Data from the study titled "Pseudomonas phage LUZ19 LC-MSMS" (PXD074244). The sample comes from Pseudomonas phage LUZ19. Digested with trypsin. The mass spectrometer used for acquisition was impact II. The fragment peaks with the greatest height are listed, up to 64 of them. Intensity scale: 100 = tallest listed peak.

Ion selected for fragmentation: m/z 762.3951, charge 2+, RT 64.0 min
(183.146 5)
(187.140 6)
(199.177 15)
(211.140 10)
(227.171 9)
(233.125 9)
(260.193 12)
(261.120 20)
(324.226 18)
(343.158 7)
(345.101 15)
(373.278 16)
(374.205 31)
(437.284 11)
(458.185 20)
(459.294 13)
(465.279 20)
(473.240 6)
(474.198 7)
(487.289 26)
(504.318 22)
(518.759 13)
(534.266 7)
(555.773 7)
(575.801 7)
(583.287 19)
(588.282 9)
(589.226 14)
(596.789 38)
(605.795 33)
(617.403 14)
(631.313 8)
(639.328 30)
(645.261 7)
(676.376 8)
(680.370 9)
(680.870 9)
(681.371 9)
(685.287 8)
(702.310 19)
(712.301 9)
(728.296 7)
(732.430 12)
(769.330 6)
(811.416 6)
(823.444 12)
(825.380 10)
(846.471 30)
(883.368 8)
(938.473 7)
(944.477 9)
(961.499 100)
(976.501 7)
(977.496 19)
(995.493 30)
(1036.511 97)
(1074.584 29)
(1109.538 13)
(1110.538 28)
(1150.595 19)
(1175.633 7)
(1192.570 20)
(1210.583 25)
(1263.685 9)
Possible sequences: unassigned